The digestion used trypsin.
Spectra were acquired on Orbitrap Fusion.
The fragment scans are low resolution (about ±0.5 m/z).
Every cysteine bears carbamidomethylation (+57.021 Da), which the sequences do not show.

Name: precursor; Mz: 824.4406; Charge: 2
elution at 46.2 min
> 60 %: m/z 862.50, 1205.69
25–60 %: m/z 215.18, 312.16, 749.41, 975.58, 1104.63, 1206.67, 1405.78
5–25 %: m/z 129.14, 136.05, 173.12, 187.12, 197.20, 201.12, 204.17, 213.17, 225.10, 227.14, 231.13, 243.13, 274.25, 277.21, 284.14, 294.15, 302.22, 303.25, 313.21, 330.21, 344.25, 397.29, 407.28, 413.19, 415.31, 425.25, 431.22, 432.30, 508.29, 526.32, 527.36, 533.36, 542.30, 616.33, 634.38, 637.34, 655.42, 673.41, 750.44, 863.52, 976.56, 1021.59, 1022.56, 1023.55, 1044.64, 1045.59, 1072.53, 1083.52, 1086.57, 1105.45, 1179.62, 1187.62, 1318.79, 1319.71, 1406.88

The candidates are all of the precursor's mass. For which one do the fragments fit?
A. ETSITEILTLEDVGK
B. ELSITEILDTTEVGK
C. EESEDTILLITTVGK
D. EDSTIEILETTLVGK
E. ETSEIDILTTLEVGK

Option B: ELSITEILDTTEVGK.

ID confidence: confident
Assigned peaks: {"204.17": "y2", "303.25": "y3", "432.30": "y4", "533.36": "y5", "634.38": "y6", "749.41": "y7", "862.50": "y8", "975.58": "y9", "1104.63": "y10", "1205.69": "y11", "1318.79": "y12", "1405.78": "y13", "243.13": "b2", "330.21": "b3", "673.41": "b6", "129.14": "y1-H2O", "187.12": "y2-NH3", "616.33": "y6-H2O", "1086.57": "y10-H2O", "1187.62": "y11-H2O", "225.10": "b2-H2O", "312.16": "b3-H2O", "425.25": "b4-H2O", "526.32": "b5-H2O", "655.42": "b6-H2O", "215.18": "a2", "302.22": "a3", "750.44": "y7 M+1", "863.52": "y8 M+1", "976.56": "y9 M+1", "1105.45": "y10 M+1", "1206.67": "y11 M+1", "1319.71": "y12 M+1", "1406.88": "y13 M+1"}